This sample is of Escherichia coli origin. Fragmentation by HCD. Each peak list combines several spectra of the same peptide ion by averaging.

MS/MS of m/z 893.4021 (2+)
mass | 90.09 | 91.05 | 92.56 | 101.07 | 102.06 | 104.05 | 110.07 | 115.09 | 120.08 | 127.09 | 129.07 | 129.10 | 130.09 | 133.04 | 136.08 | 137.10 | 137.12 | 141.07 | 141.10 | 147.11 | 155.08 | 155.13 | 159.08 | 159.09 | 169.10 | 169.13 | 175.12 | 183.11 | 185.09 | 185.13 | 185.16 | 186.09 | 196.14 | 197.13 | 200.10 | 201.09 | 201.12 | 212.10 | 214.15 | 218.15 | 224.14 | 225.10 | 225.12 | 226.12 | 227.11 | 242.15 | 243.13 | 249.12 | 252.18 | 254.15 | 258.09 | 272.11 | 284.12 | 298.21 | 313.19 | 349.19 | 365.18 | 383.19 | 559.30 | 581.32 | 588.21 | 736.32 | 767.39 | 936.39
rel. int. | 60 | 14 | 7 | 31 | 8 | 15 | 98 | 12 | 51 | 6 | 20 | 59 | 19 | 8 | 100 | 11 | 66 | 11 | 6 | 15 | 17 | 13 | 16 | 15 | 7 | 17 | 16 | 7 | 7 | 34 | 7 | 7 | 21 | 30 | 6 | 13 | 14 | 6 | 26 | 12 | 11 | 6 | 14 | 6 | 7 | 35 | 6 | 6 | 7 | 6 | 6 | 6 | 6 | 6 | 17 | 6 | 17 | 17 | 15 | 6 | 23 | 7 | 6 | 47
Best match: QLASMAFTPCGSQDMAK
Estimated confidence: 90%
Elemental formula: C74H120N20O25S3
Monoisotopic mass: 1784.7896 Da
Intensity explained: 36%
Backbone bonds with an ion: 7 of 16
Order taken from the database: Q1-L2, S4-T8, P9-C10, G11-D14
Marked peaks: y1 = 147.11, y2 = 218.15, y3 = 349.19, y7 = 736.32, y9 = 936.39, b2 = 242.15, b3 = 313.19, y1-H2O = 129.10, y1-NH3 = 130.09, y2-NH3 = 201.12, b2-H2O = 224.14, b2-NH3 = 225.12, b4-NH3 = 383.19, a1 = 101.07, a2 = 214.15, int. PCG = 258.09, int. PCGSQD = 588.21, immonium M = 104.05, immonium F = 120.08